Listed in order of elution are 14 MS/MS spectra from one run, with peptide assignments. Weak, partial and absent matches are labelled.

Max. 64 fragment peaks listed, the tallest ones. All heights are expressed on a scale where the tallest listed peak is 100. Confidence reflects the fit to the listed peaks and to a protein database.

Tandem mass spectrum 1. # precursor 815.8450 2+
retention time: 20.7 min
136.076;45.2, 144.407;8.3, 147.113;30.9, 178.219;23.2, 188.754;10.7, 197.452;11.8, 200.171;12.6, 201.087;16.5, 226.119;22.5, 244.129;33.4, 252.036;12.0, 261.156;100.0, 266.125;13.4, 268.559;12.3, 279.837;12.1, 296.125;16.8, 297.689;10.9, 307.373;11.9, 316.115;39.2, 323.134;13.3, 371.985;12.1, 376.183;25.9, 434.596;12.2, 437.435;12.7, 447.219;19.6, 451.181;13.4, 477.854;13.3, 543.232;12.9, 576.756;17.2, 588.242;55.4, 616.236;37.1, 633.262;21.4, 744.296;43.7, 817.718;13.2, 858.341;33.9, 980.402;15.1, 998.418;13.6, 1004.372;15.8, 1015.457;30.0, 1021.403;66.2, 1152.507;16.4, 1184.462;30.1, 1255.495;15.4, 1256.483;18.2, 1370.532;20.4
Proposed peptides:
#1 AEDYHQNYYAN[+0.9840]NK, firm, 99%
PTMs: deamidation on N11
Elemental formula: C71H95N19O26
Bond coverage: 11 of 12
Peak assignments: 147.113 y1 | 261.156 y2 | 376.183 y3 | 447.219 y4 | 1015.457 y8 | 1152.507 y9 | 576.756 y9^2 | 201.087 b2 | 316.115 b3 | 616.236 b5 | 744.296 b6 | 858.341 b7 | 1021.403 b8 | 1184.462 b9 | 1255.495 b10 | 1370.532 b11 | 244.129 y2-17 | 998.418 y8-17 | 1004.372 b8-17 | 588.242 a5 | 266.125 internal HQ | 543.232 internal YHQN | 136.076 immonium Y

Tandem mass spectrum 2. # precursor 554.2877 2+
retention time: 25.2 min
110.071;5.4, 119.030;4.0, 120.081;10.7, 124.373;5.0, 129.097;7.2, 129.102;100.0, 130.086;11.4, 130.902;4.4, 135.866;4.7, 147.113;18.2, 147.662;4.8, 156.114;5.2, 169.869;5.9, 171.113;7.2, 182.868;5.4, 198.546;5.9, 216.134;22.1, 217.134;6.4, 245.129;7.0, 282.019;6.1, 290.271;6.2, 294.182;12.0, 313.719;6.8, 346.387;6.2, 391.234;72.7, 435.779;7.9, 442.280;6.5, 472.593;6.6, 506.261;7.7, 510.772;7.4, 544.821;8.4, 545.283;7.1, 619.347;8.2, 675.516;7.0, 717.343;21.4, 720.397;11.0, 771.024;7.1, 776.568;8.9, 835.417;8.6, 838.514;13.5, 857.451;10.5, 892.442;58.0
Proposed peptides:
#1 SKGN[+0.9840]TIDPFK, firm, 99%
PTMs: deamidation on N4
Elemental formula: C49H78N12O17
Bond coverage: 9 of 9
Peak assignments: 147.113 y1 | 294.182 y2 | 391.234 y3 | 506.261 y4 | 619.347 y5 | 720.397 y6 | 835.417 y7 | 892.442 y8 | 510.772 y9^2 | 216.134 b2 | 717.343 b7 | 129.102 y1-18 | 130.086 y1-17 | 545.283 p-18^2 | 217.134 internal PF-28 | 245.129 internal PF | 120.081 immonium F

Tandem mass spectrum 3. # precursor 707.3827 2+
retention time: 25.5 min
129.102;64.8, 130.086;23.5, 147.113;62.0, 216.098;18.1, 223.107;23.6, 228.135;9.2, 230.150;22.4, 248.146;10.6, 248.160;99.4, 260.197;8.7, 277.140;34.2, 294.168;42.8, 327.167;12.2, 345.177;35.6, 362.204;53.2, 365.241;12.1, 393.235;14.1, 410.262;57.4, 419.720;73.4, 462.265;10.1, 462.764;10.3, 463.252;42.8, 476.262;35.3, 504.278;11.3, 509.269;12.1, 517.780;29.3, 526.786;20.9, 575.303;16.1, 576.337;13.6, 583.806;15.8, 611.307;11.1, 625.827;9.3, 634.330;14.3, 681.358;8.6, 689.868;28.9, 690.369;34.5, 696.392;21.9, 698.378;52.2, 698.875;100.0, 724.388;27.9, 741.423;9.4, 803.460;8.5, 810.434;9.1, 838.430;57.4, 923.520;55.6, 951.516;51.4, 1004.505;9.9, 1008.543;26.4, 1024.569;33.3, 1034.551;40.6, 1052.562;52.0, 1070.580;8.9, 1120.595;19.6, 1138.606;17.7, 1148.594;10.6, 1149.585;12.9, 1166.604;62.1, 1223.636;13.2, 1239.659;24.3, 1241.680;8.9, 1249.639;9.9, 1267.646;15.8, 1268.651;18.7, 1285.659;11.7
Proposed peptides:
#1 HRVW[+31.9898]INLTNTK, good, 90%
PTMs: dioxidation on W4
Elemental formula: C62H100N20O18
Bond coverage: 9 of 10
Peak assignments: 147.113 y1 | 248.160 y2 | 362.204 y3 | 463.252 y4 | 576.337 y5 | 803.460 y7 | 1120.595 y9 | 294.168 b2 | 393.235 b3 | 611.307 b4 | 724.388 b5 | 838.430 b6 | 419.720 b6^2 | 951.516 b7 | 476.262 b7^2 | 1052.562 b8 | 526.786 b8^2 | 1166.604 b9 | 583.806 b9^2 | 1267.646 b10 | 634.330 b10^2 | 129.102 y1-18 | 130.086 y1-17 | 230.150 y2-18 | 345.177 y3-17 | 1004.505 y8-17 | 277.140 b2-17 | 1034.551 b8-18 | 517.780 b8-18^2 | 1148.594 b9-18 | 1149.585 b9-17 | 1249.639 b10-18 | 365.241 a3 | 696.392 a5 | 810.434 a6 | 923.520 a7 | 1024.569 a8 | 1138.606 a9 | 1239.659 a10 | 698.378 p-18^2 | 698.875 p-17^2 | 216.098 internal TN | 228.135 internal IN | 1268.651 b10 isotope

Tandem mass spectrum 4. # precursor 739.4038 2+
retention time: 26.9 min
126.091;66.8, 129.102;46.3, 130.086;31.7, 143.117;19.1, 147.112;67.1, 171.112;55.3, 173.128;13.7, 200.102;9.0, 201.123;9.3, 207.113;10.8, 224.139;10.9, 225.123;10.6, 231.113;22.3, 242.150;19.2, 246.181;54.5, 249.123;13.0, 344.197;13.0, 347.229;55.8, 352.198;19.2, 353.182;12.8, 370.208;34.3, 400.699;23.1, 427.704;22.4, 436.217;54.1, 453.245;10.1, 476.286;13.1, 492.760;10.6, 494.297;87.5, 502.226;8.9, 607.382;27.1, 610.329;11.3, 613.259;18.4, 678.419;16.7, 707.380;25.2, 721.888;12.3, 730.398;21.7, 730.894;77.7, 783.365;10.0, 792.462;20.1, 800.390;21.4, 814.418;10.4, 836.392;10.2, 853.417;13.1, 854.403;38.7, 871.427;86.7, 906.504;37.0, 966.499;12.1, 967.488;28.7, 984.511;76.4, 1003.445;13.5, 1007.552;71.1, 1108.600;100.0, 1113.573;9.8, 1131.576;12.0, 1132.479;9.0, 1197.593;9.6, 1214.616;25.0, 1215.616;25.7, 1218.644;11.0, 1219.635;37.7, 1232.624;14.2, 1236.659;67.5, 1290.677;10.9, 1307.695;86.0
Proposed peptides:
#1 [+42.0106]-KAQTTNNAIFTVK, good, 90%
PTMs: acetylation on the N-terminus
Elemental formula: C65H108N18O21
Bond coverage: 12 of 12
Peak assignments: 147.112 y1 | 246.181 y2 | 347.229 y3 | 494.297 y4 | 607.382 y5 | 678.419 y6 | 792.462 y7 | 906.504 y8 | 1007.552 y9 | 1108.600 y10 | 1236.659 y11 | 1307.695 y12 | 171.112 b1 | 242.150 b2 | 370.208 b3 | 800.390 b7 | 400.699 b7^2 | 871.427 b8 | 436.217 b8^2 | 984.511 b9 | 492.760 b9^2 | 1131.576 b10 | 1232.624 b11 | 129.102 y1-18 | 130.086 y1-17 | 476.286 y4-18 | 1218.644 y11-18 | 1219.635 y11-17 | 1290.677 y12-17 | 224.139 b2-18 | 225.123 b2-17 | 352.198 b3-18 | 353.182 b3-17 | 453.245 b4-18 | 783.365 b7-17 | 853.417 b8-18 | 854.403 b8-17 | 427.704 b8-17^2 | 966.499 b9-18 | 967.488 b9-17 | 1113.573 b10-18 | 1214.616 b11-18 | 143.117 a1 | 730.398 p-18^2 | 730.894 p-17^2 | 173.128 internal TV-28 | 200.102 internal AQ | 201.123 internal TV | 231.113 internal FT-18 | 249.123 internal FT | 1215.616 b11-18 isotope

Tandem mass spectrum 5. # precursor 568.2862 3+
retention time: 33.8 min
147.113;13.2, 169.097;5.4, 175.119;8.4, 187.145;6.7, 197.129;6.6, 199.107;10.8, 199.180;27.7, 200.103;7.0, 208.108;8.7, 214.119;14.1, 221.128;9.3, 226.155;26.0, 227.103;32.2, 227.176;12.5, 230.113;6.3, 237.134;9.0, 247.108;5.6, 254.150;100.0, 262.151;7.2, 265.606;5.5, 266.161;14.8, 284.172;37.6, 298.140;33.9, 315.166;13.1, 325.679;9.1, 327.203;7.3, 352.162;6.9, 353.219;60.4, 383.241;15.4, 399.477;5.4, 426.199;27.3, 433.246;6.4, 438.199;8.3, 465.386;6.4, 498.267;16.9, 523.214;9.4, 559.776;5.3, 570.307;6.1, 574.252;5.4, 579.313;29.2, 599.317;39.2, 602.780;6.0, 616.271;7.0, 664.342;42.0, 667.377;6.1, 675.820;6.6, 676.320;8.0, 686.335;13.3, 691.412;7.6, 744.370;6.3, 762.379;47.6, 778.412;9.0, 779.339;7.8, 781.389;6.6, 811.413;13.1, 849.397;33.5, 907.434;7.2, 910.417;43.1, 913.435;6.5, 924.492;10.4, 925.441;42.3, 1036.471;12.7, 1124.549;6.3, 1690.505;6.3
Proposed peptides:
#1 [+26.0157]-LNVPEAQYYTDVHK, good, 90%
PTMs: an acetaldehyde adduct on the N-terminus
Bond coverage: 10 of 13
Peak assignments: 147.113 y1 | 284.172 y2 | 383.241 y3 | 498.267 y4 | 599.317 y5 | 762.379 y6 | 925.441 y7 | 1124.549 y9 | 675.820 y11^2 | 254.150 b2 | 353.219 b3 | 579.313 b5 | 778.412 b7 | 266.161 y2-18 | 744.370 y6-18 | 907.434 y7-18 | 1036.471 y8-17 | 433.246 b4-17 | 226.155 a2 | 197.129 internal VP | 199.107 internal PE-28 | 200.103 internal AQ | 214.119 internal NV | 227.103 internal PE | 237.134 internal VH | 298.140 internal PEA | 352.162 internal DVH | 426.199 internal PEAQ | 676.320 y11^2 isotope

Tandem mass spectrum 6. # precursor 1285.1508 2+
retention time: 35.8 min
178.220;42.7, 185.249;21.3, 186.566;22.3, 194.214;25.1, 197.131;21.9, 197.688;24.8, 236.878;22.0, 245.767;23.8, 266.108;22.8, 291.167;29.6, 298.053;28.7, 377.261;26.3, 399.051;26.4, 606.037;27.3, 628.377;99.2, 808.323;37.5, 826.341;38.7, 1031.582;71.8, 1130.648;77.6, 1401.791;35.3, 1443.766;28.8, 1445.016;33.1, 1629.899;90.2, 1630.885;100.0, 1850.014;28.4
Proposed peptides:
#1 GDAYGFSGAIGTAN[+0.9840]GVVSSTKPSAVVR, tentative, 60%
Peak assignments: 628.377 y6 | 1031.582 y10 | 1130.648 y11 | 1401.791 y14 | 1630.885 y17 | 826.341 b9 | 808.323 b9-18

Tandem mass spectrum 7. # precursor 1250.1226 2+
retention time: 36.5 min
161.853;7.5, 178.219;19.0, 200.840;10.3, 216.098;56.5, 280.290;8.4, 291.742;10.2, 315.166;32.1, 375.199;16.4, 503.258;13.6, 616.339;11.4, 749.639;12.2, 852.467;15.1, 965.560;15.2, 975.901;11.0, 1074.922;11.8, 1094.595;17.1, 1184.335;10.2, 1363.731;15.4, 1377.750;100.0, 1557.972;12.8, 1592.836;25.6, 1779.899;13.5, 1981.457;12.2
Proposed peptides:
#1 SQVFSTAADSQPSVEIHVLQGE[+14.0157]R, tentative, 40%
Peak assignments: 375.199 y3 | 503.258 y4 | 616.339 y5 | 852.467 y7 | 965.560 y8 | 1094.595 y9 | 1377.750 y12 | 1592.836 y14 | 216.098 b2 | 315.166 b3

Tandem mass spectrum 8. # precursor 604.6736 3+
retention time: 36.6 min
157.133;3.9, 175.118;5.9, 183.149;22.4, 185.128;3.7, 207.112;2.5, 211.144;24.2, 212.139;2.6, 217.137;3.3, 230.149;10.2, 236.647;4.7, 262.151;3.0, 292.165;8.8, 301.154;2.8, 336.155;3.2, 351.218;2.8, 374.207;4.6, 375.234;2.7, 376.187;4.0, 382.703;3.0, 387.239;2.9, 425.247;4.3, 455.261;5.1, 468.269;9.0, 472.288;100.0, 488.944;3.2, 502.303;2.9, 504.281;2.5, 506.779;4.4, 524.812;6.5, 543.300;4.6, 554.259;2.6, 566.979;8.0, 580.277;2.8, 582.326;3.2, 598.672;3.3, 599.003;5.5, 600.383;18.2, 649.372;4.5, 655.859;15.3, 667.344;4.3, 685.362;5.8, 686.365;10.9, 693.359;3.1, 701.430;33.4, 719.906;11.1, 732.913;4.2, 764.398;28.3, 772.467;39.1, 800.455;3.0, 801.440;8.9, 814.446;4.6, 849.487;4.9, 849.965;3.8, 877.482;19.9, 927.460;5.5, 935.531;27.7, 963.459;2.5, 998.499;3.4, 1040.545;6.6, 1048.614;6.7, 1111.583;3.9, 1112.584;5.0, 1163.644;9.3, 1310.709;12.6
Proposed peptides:
#1 [+26.0157]-LAYKFDIYATKPLSR, fair, 65%
Peak assignments: 175.118 y1 | 262.151 y2 | 375.234 y3 | 472.288 y4 | 236.647 y4^2 | 600.383 y5 | 701.430 y6 | 351.218 y6^2 | 772.467 y7 | 935.531 y8 | 468.269 y8^2 | 1048.614 y9 | 524.812 y9^2 | 1163.644 y10 | 582.326 y10^2 | 1310.709 y11 | 655.859 y11^2 | 719.906 y12^2 | 801.440 y13^2 | 211.144 b2 | 374.207 b3 | 502.303 b4 | 649.372 b5 | 764.398 b6 | 382.703 b6^2 | 877.482 b7 | 1040.545 b8 | 1111.583 b9 | 455.261 y4-17 | 183.149 a2 | 849.487 a7 | 598.672 p-18^3 | 599.003 p-17^3 | 212.139 internal TK-18 | 230.149 internal TK | 292.165 internal YK | 336.155 internal YAT | 376.187 internal FDI | 504.281 internal KFDI | 554.259 internal YKFD | 1112.584 b9 isotope

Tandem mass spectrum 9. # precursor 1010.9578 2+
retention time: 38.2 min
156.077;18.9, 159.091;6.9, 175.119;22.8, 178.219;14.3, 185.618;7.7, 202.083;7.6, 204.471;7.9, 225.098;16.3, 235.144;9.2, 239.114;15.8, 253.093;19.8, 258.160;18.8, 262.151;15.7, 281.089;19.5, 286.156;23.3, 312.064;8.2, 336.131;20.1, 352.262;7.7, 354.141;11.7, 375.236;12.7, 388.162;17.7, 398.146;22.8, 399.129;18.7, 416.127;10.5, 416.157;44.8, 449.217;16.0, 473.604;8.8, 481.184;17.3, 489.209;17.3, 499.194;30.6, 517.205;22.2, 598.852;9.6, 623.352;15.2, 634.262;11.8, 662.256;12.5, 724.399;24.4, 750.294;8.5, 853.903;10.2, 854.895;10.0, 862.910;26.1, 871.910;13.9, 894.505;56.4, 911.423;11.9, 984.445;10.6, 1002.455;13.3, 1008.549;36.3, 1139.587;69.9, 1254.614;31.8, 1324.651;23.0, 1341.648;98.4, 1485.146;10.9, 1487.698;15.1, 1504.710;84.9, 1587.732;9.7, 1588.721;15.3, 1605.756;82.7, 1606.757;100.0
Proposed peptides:
#1 YN[+0.9840]HTYSDMNGITTFISR, good, 90%
PTMs: deamidation on N2
Elemental formula: C88H129N23O30S
Bond coverage: 13 of 16
Peak assignments: 175.119 y1 | 262.151 y2 | 375.236 y3 | 623.352 y5 | 724.399 y6 | 894.505 y8 | 1008.549 y9 | 1139.587 y10 | 1254.614 y11 | 1341.648 y12 | 1504.710 y13 | 1605.756 y14 | 871.910 y15^2 | 416.157 b3 | 517.205 b4 | 1588.721 y14-17 | 862.910 y15-18^2 | 398.146 b3-18 | 399.129 b3-17 | 499.194 b4-18 | 662.256 b5-18 | 388.162 a3 | 489.209 a4 | 225.098 internal N[+0.9840]H-28 | 239.114 internal HT | 253.093 internal N[+0.9840]H | 336.131 internal N[+0.9840]HT-18 | 354.141 internal N[+0.9840]HT | 1606.757 y14 isotope

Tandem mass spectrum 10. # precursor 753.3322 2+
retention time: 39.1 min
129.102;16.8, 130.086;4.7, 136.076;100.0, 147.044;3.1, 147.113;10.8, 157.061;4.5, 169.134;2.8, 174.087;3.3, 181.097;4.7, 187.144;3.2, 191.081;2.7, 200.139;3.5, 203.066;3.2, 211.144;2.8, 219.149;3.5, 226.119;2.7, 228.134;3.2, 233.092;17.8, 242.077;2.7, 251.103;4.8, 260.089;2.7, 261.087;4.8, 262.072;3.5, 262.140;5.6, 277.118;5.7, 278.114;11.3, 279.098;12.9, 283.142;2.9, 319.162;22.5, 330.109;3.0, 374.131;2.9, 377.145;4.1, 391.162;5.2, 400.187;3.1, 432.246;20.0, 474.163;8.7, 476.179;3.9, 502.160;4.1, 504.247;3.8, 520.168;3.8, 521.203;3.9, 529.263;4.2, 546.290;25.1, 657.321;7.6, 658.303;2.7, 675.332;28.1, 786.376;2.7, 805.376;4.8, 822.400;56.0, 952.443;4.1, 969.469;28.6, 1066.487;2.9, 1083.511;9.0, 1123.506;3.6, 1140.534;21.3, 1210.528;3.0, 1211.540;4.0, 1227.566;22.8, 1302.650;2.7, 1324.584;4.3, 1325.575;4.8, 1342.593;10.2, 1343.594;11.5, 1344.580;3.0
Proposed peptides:
#1 YN[+0.9840]SGNFFENLGDK, firm, 99%
PTMs: deamidation on N2
Elemental formula: C67H92N16O24
Bond coverage: 12 of 12
Peak assignments: 147.113 y1 | 262.140 y2 | 319.162 y3 | 432.246 y4 | 546.290 y5 | 675.332 y6 | 822.400 y7 | 969.469 y8 | 1083.511 y9 | 1140.534 y10 | 1227.566 y11 | 1342.593 y12 | 279.098 b2 | 129.102 y1-18 | 130.086 y1-17 | 529.263 y5-17 | 657.321 y6-18 | 658.303 y6-17 | 805.376 y7-17 | 952.443 y8-17 | 1066.487 y9-17 | 1123.506 y10-17 | 1324.584 y12-18 | 1325.575 y12-17 | 261.087 b2-18 | 262.072 b2-17 | 520.168 b5-17 | 251.103 a2 | 200.139 internal NL-28 | 203.066 internal N[+0.9840]S | 228.134 internal NL | 242.077 internal N[+0.9840]SG-18 | 260.089 internal N[+0.9840]SG | 277.118 internal FE | 374.131 internal N[+0.9840]SGN | 391.162 internal FEN | 504.247 internal FENL | 136.076 immonium Y | 1343.594 y12 isotope

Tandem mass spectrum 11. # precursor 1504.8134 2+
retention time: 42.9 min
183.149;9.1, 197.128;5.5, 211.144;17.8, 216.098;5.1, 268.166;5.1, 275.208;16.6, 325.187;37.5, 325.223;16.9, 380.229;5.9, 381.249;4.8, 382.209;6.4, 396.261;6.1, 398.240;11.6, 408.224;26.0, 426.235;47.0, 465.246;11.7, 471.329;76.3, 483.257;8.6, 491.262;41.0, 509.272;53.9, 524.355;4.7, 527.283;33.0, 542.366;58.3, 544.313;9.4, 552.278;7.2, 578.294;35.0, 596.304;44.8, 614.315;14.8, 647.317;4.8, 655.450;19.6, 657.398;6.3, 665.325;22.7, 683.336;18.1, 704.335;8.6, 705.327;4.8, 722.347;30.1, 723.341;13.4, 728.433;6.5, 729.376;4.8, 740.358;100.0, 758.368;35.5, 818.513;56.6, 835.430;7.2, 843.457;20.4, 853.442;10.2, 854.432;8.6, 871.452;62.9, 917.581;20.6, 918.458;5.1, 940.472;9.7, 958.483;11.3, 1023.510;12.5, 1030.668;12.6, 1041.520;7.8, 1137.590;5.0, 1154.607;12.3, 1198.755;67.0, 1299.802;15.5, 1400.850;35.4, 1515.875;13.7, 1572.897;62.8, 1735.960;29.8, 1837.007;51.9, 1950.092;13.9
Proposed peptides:
#1 [+26.0157]-LANTTSSGISTITYGDTTPALVYIAPVKK, good, 90%
PTMs: an acetaldehyde adduct on the N-terminus
Bond coverage: 23 of 28
Peak assignments: 275.208 y2 | 471.329 y4 | 542.366 y5 | 655.450 y6 | 818.513 y7 | 917.581 y8 | 1030.668 y9 | 1198.755 y11 | 1299.802 y12 | 1400.850 y13 | 1515.875 y14 | 1572.897 y15 | 1735.960 y16 | 1837.007 y17 | 1950.092 y18 | 211.144 b2 | 325.187 b3 | 426.235 b4 | 527.283 b5 | 614.315 b6 | 758.368 b8 | 871.452 b9 | 958.483 b10 | 408.224 b4-18 | 509.272 b5-18 | 596.304 b6-18 | 683.336 b7-18 | 740.358 b8-18 | 853.442 b9-18 | 854.432 b9-17 | 940.472 b10-18 | 1041.520 b11-18 | 1154.607 b12-18 | 183.149 a2 | 398.240 a4 | 843.457 a9 | 197.128 internal PV | 216.098 internal NT | 268.166 internal APV | 325.223 internal PVK | 381.249 internal PALV | 396.261 internal APVK | 544.313 internal PALVY | 657.398 internal PALVYI

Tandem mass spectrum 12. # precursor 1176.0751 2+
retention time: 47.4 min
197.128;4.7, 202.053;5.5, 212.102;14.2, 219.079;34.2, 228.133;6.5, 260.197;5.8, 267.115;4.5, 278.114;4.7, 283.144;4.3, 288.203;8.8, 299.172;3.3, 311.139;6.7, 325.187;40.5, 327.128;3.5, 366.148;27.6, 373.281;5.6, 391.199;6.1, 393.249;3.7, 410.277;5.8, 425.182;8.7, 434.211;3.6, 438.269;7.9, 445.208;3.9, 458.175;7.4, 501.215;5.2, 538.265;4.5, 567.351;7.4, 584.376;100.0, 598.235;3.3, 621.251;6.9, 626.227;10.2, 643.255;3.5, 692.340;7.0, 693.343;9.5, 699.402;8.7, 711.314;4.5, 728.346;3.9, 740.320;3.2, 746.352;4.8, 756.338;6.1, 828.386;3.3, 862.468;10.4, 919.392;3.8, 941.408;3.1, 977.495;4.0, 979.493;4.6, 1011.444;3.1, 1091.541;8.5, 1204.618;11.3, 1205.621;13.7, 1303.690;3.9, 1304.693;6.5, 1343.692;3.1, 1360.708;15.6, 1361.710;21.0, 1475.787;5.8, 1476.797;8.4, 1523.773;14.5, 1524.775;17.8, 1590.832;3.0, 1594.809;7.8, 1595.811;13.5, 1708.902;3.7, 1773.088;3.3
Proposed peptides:
#1 AM[+15.9949]FYNLAYGVLNDYDPNLIK with an M+1 precursor, firm, 99%
PTMs: oxidation on M2
Elemental formula: C109H160N24O32S
Bond coverage: 15 of 19
Peak assignments: 260.197 y2 | 373.281 y3 | 584.376 y5 | 699.402 y6 | 862.468 y7 | 977.495 y8 | 1091.541 y9 | 1204.618 y10 | 1303.690 y11 | 1360.708 y12 | 1523.773 y13 | 1594.809 y14 | 219.079 b2 | 366.148 b3 | 643.255 b5 | 756.338 b6 | 567.351 y5-17 | 1343.692 y12-17 | 626.227 b5-17 | 692.340 b6-64 | 728.346 a6 | 212.102 internal PN | 228.133 internal NL | 278.114 internal YN | 283.144 internal FY-28 | 299.172 internal NLA | 311.139 internal FY | 325.187 internal PNL | 327.128 internal DPN | 391.199 internal YNL | 425.182 internal FYN | 438.269 internal PNLI | 458.175 internal M[+15.9949]FY | 538.265 internal FYNL | 693.343 b6-64 isotope | 1205.621 y10 isotope | 1304.693 y11 isotope | 1361.710 y12 isotope | 1524.775 y13 isotope | 1595.811 y14 isotope

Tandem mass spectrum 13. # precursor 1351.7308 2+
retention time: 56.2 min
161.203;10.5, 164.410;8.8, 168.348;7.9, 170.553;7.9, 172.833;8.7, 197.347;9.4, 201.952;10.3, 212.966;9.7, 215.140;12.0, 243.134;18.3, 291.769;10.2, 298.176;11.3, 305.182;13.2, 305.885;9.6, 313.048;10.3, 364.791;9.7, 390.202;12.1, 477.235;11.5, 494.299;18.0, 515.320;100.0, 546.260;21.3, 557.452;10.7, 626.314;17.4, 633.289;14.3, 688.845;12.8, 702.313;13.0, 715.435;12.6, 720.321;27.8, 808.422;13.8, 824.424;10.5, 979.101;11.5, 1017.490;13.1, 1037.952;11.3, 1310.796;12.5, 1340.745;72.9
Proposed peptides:
#1 [+42.0106]-TVFSSSSPVTITIPNDSVISLPIGTK, speculative, 35%
Peak assignments: 305.182 y3 | 515.320 y5 | 715.435 y7 | 1340.745 y13 | 243.134 b2 | 390.202 b3 | 477.235 b4 | 546.260 b5-18 | 633.289 b6-18 | 720.321 b7-18 | 1017.490 b10-18 | 215.140 a2 | 298.176 internal PVT | 626.314 internal PNDSVI

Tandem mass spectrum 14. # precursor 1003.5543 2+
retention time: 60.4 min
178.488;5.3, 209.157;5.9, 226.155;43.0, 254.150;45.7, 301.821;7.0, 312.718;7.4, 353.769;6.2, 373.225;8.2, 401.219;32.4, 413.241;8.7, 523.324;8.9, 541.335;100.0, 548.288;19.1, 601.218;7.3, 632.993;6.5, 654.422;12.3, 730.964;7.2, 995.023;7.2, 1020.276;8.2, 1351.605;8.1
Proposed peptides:
#1 [+26.0157]-NIFFLTADSFGILPPISK, tentative, 40%
Peak assignments: 541.335 y5 | 654.422 y6 | 254.150 b2 | 401.219 b3 | 548.288 b4 | 523.324 y5-18 | 226.155 a2 | 373.225 a3

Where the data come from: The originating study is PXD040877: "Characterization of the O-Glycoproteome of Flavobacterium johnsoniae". This sample is of Flavobacterium johnsoniae UW101 origin. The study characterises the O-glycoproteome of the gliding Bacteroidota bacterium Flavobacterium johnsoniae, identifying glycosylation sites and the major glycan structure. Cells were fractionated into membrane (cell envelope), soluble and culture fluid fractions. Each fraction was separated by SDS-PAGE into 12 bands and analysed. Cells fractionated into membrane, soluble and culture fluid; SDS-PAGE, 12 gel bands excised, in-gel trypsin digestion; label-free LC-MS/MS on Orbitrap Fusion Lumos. The sample: strain: UW101; extract: SDS-PAGE gel bands, trypsin digest. Digestion protease: trypsin. The data come from Orbitrap Fusion Lumos.